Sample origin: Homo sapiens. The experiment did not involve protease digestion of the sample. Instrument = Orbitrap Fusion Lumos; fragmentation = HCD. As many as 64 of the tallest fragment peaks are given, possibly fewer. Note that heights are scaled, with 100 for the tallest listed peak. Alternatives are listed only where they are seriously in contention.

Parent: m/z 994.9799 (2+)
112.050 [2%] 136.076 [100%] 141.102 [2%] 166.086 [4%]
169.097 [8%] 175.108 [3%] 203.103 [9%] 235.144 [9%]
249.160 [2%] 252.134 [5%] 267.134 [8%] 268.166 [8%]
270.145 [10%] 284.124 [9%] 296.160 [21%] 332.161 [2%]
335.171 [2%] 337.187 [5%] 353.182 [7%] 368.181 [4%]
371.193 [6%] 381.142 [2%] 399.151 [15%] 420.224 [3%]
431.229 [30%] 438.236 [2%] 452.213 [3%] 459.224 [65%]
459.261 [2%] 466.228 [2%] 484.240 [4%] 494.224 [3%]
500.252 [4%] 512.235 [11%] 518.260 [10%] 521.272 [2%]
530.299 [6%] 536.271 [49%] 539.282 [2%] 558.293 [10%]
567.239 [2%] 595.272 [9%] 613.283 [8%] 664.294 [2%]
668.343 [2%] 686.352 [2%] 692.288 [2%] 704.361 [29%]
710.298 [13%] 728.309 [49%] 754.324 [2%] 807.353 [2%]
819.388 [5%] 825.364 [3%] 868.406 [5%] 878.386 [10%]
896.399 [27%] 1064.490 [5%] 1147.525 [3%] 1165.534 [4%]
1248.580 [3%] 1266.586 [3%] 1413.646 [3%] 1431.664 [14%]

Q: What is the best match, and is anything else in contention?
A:
#1 [Gln->pyro-Glu]-QAIYVPADDLTDPAPATTF (99%)

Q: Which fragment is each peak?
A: 136.08 [immonium Y], 141.10 [int. PA-CO], 166.09 [y1], 169.10 [int. PA], 175.11 [int. TT-CO], 203.10 [int. TT], 252.13 [int. PAT-H2O], 267.13 [y2], 268.17 [a3], 270.15 [int. PAT], 284.12 [int. PAD], 296.16 [b3], 337.19 [int. PAPA], 368.18 [y3], 371.19 [int. PATT], 399.15 [int. PADD], 431.23 [a4], 438.24 [int. PAPAT], 459.22 [b4], 512.24 [int. PADDL], 518.26 [y5-H2O], 530.30 [a5], 536.27 [y5], 539.28 [int. PAPATT], 558.29 [b5], 613.28 [int. PADDLT], 686.35 [y7-H2O], 704.36 [y7], 819.39 [y8], 1413.65 [y14-H2O], 1431.66 [y14]

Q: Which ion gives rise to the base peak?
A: The identity of the m/z 136.076 peak is immonium Y: the immonium ion of tyrosine.